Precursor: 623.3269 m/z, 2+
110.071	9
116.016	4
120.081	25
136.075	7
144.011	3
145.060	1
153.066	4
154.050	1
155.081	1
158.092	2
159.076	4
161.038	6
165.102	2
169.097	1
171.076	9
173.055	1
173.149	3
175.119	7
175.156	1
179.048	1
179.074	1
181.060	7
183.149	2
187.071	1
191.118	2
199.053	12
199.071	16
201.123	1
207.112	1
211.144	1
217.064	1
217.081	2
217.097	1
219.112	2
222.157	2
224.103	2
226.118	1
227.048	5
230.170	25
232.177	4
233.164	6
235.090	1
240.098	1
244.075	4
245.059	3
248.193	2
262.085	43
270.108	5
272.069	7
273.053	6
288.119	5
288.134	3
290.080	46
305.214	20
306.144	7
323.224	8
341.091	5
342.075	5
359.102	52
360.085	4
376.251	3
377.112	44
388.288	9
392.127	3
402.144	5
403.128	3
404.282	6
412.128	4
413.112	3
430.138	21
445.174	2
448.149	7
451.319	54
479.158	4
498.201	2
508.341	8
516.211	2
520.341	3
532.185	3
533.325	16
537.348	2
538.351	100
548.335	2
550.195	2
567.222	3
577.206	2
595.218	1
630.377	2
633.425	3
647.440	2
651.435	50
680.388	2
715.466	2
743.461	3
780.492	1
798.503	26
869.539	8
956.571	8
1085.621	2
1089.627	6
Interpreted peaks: 451.319 y1 +K[TMTpro]; 538.351 y2 +S; 651.435 y3 +L; 798.503 y4 +F; 869.539 y5 +A; 956.571 y6 +S; 1085.621 y7 +E; 290.080 b2 +C[Carbamidomethyl]E; 377.112 b3 +S; 448.149 b4 +A; 595.218 b5 +F; 520.341 y2-H2O; 633.425 y3-H2O; 780.492 y4-H2O; 272.069 b2-H2O; 359.102 b3-H2O; 430.138 b4-H2O; 577.206 b5-H2O; 262.085 a2; 567.222 a5; 159.076 int SA; 191.118 int AF-CO; 199.071 int ES-H2O; 201.123 int LS; 217.081 int ES; 219.112 int AF; 270.108 int ESA-H2O; 288.119 int ESA; 288.134 int SAF-H2O; 306.144 int SAF; 120.081 imm F; 305.214 whole tag
Proposed peptide: C[Carbamidomethyl]ESAFLSK[TMTpro] - high
Calculated monoisotopic mass: 1244.6396 Da | Precursor error: -0.3 ppm | Intensity explained: 68% | Protein match: Large ribosomal subunit protein eL24 (Rpl24, Q8BP67) | Protein positions: 36-43 | Neutral mass: 1244.639 Da | Order not fixed by the main ion series: none

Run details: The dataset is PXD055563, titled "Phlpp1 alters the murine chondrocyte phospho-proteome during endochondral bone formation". Origin (species): Mus musculus. Sample details: material: chondrocytes; extract: total protein (unenriched); fraction: 09. Proteins were proteolysed with trypsin. Instrument: Orbitrap Fusion Lumos.